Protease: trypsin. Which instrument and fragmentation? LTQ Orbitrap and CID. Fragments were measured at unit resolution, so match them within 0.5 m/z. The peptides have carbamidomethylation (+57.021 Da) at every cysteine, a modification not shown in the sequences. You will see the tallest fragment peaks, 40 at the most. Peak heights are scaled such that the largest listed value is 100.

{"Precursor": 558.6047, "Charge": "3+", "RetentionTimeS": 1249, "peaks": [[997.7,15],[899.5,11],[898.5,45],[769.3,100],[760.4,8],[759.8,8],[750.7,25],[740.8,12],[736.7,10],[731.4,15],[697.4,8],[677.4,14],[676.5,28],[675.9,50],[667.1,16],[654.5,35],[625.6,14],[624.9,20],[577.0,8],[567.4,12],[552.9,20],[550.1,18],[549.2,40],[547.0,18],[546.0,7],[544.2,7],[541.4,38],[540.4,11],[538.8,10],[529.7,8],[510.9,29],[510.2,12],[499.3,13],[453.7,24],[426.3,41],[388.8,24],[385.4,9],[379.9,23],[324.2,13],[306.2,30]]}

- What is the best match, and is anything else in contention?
  HGEPQKVEDLDNHR (prob. 0.99)

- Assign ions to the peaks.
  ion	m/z
y3	426.3
y4	541.4
y5	654.5
y6++	385.4
y7	898.5
y8	997.7
y8++	499.3
y11++	675.9
b3	324.2
b5	549.2
b7++	388.8
b8++	453.7
b9++	510.9
b10++	567.4
b11++	624.9
b13++	750.7
y12-H2O++	731.4
b3-H2O	306.2
b7-H2O++	379.9
y6 or y13++	769.3
parent-H2O+++	552.9
b5 isotope	550.1
y7 isotope	899.5

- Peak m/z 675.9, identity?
  Ion y11++ is the peak at m/z 675.9: the last 11 residues (PQKVEDLDNHR), charge 2+.

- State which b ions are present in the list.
  b3, b5, b7, b8, b9, b10, b11 and b13.

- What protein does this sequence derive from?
  HTH-type transcriptional regulator TtuA (RL3429, Q1MDR0), residues 181 to 194.